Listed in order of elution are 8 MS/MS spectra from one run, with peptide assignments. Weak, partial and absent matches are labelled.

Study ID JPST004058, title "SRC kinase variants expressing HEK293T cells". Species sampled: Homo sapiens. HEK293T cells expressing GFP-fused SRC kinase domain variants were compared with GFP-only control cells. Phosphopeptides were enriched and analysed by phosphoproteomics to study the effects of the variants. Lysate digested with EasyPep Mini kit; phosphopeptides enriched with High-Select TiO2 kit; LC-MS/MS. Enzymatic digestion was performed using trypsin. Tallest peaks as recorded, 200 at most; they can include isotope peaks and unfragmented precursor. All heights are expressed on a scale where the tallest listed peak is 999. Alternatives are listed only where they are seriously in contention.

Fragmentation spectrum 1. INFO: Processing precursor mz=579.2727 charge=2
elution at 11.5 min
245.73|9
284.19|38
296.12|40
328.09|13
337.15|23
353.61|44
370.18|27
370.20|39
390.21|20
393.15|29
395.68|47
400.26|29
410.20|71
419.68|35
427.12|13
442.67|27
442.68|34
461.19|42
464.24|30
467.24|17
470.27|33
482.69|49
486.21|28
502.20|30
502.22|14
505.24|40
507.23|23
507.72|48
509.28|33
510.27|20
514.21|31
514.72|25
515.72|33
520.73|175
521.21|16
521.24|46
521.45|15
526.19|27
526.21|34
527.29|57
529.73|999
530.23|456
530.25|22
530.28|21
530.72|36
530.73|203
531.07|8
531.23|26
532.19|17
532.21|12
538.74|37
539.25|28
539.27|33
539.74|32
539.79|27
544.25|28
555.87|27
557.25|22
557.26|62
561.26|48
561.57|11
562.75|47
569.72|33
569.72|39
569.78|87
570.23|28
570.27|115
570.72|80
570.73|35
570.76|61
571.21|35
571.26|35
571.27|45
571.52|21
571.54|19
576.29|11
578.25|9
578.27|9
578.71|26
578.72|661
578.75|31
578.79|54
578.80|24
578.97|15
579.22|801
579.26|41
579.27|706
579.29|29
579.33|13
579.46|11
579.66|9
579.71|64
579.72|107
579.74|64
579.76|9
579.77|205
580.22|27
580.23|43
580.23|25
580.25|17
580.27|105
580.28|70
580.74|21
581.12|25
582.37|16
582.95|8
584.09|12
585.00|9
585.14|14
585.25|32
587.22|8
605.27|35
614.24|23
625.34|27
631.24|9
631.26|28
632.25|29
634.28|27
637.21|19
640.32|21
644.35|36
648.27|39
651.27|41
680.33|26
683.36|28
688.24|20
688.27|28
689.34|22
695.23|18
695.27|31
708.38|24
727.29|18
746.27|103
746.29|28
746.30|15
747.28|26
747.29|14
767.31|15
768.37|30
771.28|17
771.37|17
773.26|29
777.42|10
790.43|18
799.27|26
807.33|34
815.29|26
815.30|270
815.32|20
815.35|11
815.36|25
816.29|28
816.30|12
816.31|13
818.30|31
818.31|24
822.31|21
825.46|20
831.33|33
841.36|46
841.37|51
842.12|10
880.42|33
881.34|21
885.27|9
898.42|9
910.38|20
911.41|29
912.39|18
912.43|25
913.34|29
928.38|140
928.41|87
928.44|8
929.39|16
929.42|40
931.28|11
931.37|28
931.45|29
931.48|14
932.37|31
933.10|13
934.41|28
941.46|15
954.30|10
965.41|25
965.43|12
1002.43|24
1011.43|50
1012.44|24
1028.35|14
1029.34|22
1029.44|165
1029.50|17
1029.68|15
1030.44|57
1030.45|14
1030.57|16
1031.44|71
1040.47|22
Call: KTSAY[+79.9663]GPPTR, 0.90
Calculated mass: 1156.5278 Da
Neutral mass: 1156.531 Da
Marked peaks: 579.27 (precursor++); 1029.44 (y9); 928.38 (y8); 570.27 (precursor-H2O++); 1031.44 (y9 M+2); 570.76 (precursor-NH3++); 527.29 (y5); 1030.44 (y9 M+1); 1011.43 (y9-H2O); 841.36 (y7); 571.27 (precursor-NH3++ M+1); 470.27 (y4); 509.28 (y5-H2O); 631.26 (b5); 688.27 (b6); 965.41 (b9-H2O); 1012.44 (y9-H2O M+1); 530.28 (precursor-H3PO4++); 510.27 (y5-NH3); 910.38 (y8-H2O); 929.39 (y8 M+1); 767.31 (b7-H2O)

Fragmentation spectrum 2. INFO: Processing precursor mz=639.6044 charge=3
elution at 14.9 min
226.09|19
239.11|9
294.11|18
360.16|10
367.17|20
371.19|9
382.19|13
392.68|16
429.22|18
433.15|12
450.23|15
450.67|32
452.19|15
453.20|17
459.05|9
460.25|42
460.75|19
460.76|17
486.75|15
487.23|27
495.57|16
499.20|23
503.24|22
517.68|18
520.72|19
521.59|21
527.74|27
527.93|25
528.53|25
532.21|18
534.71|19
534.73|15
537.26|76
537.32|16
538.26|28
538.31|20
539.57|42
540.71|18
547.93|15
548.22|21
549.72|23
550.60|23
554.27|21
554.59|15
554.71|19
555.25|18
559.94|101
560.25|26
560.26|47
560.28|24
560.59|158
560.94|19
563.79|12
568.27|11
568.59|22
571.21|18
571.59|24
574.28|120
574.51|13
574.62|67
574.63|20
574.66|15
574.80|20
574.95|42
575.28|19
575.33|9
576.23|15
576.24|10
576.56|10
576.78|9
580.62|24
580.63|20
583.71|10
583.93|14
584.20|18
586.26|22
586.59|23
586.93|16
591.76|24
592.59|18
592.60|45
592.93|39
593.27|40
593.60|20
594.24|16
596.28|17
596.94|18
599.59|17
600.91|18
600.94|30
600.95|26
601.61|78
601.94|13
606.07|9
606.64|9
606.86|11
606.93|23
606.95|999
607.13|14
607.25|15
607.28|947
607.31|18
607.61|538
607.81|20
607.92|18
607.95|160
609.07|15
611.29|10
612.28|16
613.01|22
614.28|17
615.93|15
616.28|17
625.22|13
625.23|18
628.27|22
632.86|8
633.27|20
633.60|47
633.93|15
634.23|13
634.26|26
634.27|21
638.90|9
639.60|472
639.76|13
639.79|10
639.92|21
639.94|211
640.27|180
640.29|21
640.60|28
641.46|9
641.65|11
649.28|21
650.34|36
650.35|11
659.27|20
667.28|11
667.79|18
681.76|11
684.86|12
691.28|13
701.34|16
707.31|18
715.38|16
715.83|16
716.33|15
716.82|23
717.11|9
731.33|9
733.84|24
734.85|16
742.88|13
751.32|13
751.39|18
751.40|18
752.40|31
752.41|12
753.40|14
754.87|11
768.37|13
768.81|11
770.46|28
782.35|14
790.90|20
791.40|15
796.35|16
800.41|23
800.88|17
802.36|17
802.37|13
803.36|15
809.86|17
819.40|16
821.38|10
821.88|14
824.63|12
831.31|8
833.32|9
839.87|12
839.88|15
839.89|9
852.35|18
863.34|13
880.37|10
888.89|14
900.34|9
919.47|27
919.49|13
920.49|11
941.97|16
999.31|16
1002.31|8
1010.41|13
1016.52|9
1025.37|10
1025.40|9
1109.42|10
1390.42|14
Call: AS[+79.9663]PDSRHS[+79.9663]PATISSSTR, 0.95
Calculated mass: 1915.7827 Da
Neutral mass: 1915.791 Da
Marked peaks: 606.95 (precursor-H3PO4+++); 607.28 (precursor-H3PO4+++ M+1); 607.61 (precursor-H3PO4+++ M+2); 639.60 (precursor+++); 607.95 (precursor-H3PO4+++ M+3); 537.26 (y5); 633.60 (precursor-H2O+++); 460.25 (y9++); 650.34 (y6); 450.67 (b8-H3PO4++); 538.26 (y5 M+1); 919.47 (y9); 560.25 (y15+++); 634.26 (precursor-H2O+++ M+2); 733.84 (y13++); 499.20 (b9-H3PO4++); 634.27 (precursor-H2O+++ M+2); 367.17 (b7-H3PO4++); 790.90 (y15-H3PO4++); 534.71 (b10-H3PO4++); 625.23 (b11-H2O++); 751.39 (y7); 596.28 (b6-H3PO4); 612.28 (y11++); 633.93 (precursor-H2O+++ M+1); 791.40 (y15-H3PO4++ M+1); 615.93 (y16+++); 534.73 (y10-H2O++); 450.23 (y4); 839.88 (y15++); 782.35 (y14-H2O++); 863.34 (b16-NH3++); 634.23 (b11++); 684.86 (y13-H3PO4++); 920.49 (y9 M+1); 681.76 (b12-H2O++); 768.81 (b14-H2O++); 583.71 (b10++); 900.34 (b8-H3PO4); 831.31 (b7)

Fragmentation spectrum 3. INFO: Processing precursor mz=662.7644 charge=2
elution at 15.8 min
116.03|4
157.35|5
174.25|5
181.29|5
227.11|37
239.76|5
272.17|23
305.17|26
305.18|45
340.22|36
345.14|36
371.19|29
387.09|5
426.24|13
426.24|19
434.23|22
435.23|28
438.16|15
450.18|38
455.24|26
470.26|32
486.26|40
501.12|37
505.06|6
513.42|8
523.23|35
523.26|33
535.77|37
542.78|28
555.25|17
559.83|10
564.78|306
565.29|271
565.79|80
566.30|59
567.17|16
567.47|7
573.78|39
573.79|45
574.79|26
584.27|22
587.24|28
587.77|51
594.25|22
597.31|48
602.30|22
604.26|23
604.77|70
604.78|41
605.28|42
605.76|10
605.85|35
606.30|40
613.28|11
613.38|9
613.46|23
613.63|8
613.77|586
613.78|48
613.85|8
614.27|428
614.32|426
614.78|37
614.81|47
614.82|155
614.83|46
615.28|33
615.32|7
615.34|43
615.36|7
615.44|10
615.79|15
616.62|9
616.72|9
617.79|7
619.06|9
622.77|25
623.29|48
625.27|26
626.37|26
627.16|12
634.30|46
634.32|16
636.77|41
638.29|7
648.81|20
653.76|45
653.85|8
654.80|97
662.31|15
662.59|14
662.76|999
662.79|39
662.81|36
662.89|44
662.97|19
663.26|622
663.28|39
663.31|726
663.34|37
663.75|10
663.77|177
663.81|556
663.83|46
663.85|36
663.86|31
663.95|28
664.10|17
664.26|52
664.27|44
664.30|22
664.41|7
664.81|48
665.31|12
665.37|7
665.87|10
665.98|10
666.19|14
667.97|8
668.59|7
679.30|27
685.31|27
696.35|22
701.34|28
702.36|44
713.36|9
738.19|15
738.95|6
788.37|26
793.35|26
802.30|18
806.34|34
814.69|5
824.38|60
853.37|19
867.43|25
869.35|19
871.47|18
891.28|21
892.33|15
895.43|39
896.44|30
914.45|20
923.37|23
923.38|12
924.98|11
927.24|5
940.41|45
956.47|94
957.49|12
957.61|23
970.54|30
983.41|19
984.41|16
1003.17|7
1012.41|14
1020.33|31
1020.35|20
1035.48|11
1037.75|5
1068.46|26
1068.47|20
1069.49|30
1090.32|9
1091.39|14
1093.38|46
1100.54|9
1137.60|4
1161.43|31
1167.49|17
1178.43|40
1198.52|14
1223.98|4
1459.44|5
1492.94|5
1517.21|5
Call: SRLS[+79.9663]S[+79.9663]AEEASK, 0.60 / S[+79.9663]RLSS[+79.9663]AEEASK, 0.30
Neutral mass: 1323.514 Da
Marked peaks for the leading candidate: 662.76 (precursor++); 613.77 (precursor-H3PO4++); 614.27 (precursor-H3PO4++ M+1); 634.30 (y6); 653.76 (precursor-H2O++); 305.18 (y3); 1178.43 (b10); 434.23 (y4); 891.28 (b7); 1020.35 (b8); 426.24 (b4-H3PO4); 983.41 (y9-H3PO4); 1091.39 (b9)

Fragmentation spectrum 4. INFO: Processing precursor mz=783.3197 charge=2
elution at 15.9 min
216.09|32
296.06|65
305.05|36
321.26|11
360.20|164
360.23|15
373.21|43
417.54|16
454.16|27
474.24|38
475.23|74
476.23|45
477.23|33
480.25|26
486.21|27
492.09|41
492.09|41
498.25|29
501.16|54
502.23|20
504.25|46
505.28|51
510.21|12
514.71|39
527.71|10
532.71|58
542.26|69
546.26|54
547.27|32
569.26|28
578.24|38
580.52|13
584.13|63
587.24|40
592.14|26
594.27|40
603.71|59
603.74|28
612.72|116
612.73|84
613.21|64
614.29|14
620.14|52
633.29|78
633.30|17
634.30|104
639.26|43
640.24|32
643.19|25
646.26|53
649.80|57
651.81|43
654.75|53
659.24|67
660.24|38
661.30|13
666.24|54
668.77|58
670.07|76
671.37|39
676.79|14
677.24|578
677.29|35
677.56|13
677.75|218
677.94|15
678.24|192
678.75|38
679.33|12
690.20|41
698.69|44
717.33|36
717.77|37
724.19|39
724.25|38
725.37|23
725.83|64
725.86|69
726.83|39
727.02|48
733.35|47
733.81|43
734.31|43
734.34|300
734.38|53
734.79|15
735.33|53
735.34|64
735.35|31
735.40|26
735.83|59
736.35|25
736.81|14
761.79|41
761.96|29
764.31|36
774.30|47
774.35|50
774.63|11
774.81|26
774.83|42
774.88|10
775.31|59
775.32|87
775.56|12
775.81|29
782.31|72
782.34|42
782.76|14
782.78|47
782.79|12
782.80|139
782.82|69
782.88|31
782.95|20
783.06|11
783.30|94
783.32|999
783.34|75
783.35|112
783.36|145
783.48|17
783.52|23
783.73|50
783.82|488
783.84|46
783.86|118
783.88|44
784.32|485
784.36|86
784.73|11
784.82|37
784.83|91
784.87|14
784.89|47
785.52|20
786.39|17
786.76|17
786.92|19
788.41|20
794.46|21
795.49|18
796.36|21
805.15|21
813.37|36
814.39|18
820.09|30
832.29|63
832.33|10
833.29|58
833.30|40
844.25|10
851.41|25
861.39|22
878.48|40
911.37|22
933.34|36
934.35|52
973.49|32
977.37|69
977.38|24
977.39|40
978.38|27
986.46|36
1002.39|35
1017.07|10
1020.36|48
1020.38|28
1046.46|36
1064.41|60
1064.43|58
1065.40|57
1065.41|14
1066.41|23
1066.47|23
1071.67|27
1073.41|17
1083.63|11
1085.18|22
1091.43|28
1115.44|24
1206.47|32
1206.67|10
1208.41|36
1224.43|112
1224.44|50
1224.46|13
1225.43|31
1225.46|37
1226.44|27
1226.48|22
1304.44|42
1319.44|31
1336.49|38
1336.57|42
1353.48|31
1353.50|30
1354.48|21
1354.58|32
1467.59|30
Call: VIEC[+57.0215]SY[+79.9663]TSADGQR, 0.99
Calculated mass: 1564.6229 Da
Neutral mass: 1564.625 Da
Marked peaks: 783.32 (precursor++); 677.24 (y11++); 734.34 (y7); 677.75 (y11++ M+1); 360.20 (y3); 612.72 (y10++); 633.29 (y6); 475.23 (y4); 977.37 (y8); 613.21 (y10++ M+1); 832.29 (b6); 1064.41 (y9); 603.71 (y10-H2O++); 532.71 (y9++); 833.29 (b6 M+1); 1065.40 (y9 M+1); 546.26 (y5); 620.14 (internal EC[+57.0215]SY[+79.9663]); 1224.44 (y10); 774.30 (precursor-H2O++); 476.23 (y4 M+1); 833.30 (b6 M+1); 474.24 (a4); 717.33 (y7-NH3); 933.34 (b7); 547.27 (y5 M+1); 1353.48 (y11); 1020.38 (b8); 1091.43 (b9); 978.38 (y8 M+1); 774.81 (precursor-NH3++); 1066.41 (y9 M+2); 1354.48 (y11 M+1); 502.23 (b4); 1073.41 (b9-H2O); 1065.41 (y9 M+1)

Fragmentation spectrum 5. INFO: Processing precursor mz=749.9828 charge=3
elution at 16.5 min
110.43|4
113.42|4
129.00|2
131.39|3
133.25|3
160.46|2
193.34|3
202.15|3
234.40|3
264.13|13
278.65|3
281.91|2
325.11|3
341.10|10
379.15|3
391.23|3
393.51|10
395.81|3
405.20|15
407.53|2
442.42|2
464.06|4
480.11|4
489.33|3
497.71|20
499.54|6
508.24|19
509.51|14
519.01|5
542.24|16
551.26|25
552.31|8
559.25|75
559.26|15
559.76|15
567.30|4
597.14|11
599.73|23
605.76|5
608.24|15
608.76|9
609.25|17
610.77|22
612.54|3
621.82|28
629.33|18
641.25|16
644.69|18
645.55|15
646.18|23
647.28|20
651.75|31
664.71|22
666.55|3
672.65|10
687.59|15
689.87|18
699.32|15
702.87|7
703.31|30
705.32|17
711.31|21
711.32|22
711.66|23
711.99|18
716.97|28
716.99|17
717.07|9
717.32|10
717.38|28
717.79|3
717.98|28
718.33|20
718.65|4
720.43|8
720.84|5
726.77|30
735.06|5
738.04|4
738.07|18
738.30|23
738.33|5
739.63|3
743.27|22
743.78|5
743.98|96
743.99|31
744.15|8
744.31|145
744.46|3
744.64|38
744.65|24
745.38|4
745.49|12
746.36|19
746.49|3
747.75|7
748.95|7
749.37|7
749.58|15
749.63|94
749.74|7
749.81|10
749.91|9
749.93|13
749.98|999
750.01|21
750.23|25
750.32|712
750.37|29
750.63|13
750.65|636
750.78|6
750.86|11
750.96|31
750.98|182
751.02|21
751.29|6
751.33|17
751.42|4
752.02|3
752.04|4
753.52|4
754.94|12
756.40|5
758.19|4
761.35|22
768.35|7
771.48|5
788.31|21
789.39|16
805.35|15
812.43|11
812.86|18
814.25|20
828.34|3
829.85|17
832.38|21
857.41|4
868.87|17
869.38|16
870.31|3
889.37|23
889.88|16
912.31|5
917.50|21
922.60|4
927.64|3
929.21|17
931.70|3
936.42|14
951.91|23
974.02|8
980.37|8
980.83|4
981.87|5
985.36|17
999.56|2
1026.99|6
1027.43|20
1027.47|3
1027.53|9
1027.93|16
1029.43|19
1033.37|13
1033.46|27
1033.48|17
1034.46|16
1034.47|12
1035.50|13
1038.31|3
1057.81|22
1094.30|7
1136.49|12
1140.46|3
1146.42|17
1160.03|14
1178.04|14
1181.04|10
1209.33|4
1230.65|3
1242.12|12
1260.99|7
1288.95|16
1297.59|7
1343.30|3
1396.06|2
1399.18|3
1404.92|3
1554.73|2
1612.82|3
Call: GHTDTEGRPPS[+79.9663]PPPTST[+79.9663]PEK, 0.40 / GHTDTEGRPPS[+79.9663]PPPTS[+79.9663]TPEK, 0.25 / GHTDTEGRPPS[+79.9663]PPPT[+79.9663]STPEK, 0.20 / another sequence or form, 0.15
Neutral mass: 2246.927 Da
Marked peaks for the leading candidate: 749.98 (precursor+++); 750.32 (precursor+++ M+1); 750.65 (precursor+++ M+2); 744.31 (precursor-NH3+++); 743.98 (precursor-H2O+++); 559.25 (b11-H3PO4++); 744.64 (precursor-NH3+++ M+1); 1033.46 (y9); 744.65 (precursor-NH3+++ M+1); 889.37 (b17-H3PO4++); 599.73 (b11-NH3++); 1027.43 (y18++); 508.24 (y9-H2O++); 868.87 (y15++); 889.88 (b17-H3PO4++ M+1); 1034.46 (y9 M+1); 1027.93 (y18++ M+1); 641.25 (b6); 869.38 (y15++ M+1); 608.24 (b11++); 936.42 (y8); 1034.47 (y9 M+1); 717.32 (precursor-H3PO4+++)

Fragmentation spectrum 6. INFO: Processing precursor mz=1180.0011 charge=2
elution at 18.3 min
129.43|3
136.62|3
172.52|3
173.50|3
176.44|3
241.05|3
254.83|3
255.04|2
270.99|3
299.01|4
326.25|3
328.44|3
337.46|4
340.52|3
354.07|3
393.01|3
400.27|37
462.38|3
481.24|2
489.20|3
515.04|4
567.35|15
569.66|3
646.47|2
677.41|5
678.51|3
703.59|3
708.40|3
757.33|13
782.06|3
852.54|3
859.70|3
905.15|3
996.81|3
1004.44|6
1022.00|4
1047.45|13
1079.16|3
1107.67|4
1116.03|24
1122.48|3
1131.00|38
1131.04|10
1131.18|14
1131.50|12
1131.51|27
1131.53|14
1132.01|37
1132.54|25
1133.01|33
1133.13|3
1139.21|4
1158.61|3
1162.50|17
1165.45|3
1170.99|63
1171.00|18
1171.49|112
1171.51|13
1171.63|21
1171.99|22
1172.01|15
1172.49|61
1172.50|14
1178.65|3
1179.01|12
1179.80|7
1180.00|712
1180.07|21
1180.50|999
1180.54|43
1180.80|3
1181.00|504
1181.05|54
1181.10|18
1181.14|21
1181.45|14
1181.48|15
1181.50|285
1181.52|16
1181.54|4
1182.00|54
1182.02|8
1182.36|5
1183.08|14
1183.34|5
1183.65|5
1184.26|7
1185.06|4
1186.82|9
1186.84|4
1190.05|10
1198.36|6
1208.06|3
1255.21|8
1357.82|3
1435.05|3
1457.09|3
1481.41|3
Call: EVMESAVGNSSGSGQNEES[+79.9663]PRK, 0.55 / another sequence or form, 0.45
Neutral mass: 2357.988 Da
Marked peaks: 1180.50 (precursor++ M+1); 1180.00 (precursor++); 1181.00 (precursor++ M+2); 1171.49 (precursor-NH3++); 1170.99 (precursor-H2O++); 1131.00 (precursor-H3PO4++); 400.27 (y3); 1171.99 (precursor-NH3++ M+1); 1172.50 (precursor-NH3++ M+2); 1131.50 (precursor-H3PO4++ M+1); 1004.44 (b10); 489.20 (b4)

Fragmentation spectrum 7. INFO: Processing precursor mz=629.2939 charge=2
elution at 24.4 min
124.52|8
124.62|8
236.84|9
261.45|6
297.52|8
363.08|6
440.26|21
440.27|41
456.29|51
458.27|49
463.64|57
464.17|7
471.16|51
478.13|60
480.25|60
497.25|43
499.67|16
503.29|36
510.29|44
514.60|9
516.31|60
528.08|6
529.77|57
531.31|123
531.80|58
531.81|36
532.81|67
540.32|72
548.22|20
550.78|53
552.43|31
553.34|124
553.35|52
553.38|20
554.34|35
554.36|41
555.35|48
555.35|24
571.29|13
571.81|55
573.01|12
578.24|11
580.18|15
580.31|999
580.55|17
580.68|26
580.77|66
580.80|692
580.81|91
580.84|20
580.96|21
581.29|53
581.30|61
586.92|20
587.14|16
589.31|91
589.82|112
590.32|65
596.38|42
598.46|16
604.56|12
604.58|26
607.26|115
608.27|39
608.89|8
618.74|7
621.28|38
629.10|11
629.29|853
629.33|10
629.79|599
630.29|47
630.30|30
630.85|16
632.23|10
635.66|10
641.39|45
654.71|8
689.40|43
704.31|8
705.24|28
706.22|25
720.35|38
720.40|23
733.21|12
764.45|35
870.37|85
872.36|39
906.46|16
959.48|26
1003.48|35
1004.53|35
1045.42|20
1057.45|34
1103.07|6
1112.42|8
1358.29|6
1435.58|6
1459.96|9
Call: SLT[+79.9663]RS[+79.9663]PPAIR, 0.80 / S[+79.9663]LTRS[+79.9663]PPAIR, 0.10
Neutral mass: 1256.573 Da
Marked peaks for the leading candidate: 580.31 (precursor-H3PO4++); 629.29 (precursor++); 629.79 (precursor++ M+1); 553.34 (y5); 607.26 (b5-H3PO4); 480.25 (y8-H3PO4++); 456.29 (y4); 630.29 (precursor++ M+2); 608.27 (b5-H3PO4 M+1); 720.35 (y6); 1057.45 (y8); 630.30 (precursor++ M+2); 705.24 (b5); 959.48 (y8-H3PO4); 440.26 (b4-H3PO4); 704.31 (b6-H3PO4)

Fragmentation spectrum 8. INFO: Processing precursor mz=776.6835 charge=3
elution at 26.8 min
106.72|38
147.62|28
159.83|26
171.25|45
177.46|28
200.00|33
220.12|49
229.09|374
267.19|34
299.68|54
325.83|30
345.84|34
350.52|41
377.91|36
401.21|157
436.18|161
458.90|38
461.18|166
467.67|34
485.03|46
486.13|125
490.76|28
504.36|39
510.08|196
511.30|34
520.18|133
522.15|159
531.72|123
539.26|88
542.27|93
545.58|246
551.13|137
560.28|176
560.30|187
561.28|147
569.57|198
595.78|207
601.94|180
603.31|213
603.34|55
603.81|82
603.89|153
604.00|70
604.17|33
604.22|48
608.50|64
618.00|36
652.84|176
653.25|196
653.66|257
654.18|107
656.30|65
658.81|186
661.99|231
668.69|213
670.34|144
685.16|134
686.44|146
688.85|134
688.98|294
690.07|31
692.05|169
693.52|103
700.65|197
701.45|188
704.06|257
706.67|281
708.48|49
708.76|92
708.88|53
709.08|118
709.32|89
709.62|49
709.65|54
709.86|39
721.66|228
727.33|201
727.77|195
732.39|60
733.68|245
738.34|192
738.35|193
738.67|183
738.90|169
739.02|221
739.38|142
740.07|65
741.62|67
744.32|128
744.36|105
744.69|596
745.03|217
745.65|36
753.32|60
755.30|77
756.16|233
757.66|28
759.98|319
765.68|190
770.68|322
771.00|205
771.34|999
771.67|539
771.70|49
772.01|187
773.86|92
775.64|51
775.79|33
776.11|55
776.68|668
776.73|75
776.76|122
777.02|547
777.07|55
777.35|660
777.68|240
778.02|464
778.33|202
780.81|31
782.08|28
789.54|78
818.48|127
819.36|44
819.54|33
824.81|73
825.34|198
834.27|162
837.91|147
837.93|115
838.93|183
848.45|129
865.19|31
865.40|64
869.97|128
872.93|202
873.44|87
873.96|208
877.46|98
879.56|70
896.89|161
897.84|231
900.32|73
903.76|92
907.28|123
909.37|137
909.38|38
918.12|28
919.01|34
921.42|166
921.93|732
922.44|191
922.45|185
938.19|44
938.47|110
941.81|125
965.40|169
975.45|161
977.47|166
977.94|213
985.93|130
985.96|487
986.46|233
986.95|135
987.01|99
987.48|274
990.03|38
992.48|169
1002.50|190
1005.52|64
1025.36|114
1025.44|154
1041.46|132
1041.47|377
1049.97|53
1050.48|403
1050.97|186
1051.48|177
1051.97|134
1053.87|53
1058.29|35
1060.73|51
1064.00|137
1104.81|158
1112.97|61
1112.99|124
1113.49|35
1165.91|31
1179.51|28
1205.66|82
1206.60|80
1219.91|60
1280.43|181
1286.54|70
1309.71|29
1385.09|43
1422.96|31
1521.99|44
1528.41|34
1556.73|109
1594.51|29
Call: NNEES[+79.9663]PTATVAEQGEDITSKK, 0.90
Calculated mass: 2327.0166 Da
Neutral mass: 2327.029 Da
Marked peaks: 776.68 (precursor+++); 777.35 (precursor+++ M+2); 777.02 (precursor+++ M+1); 985.96 (y18++); 1050.48 (y19++); 1041.47 (y19-H2O++); 229.09 (b2); 770.68 (precursor-H2O+++); 777.68 (precursor+++ M+3); 986.46 (y18++ M+1); 603.31 (y11++); 771.00 (precursor-NH3+++); 825.34 (b8-H3PO4); 700.65 (y19+++); 653.25 (b6-H3PO4); 738.67 (y20+++); 652.84 (y12++); 921.42 (y17++); 834.27 (b7-H2O); 1025.44 (b10-H3PO4); 837.93 (y16++); 654.18 (b5); 877.46 (y8); 603.81 (y11++ M+1); 1005.52 (y9)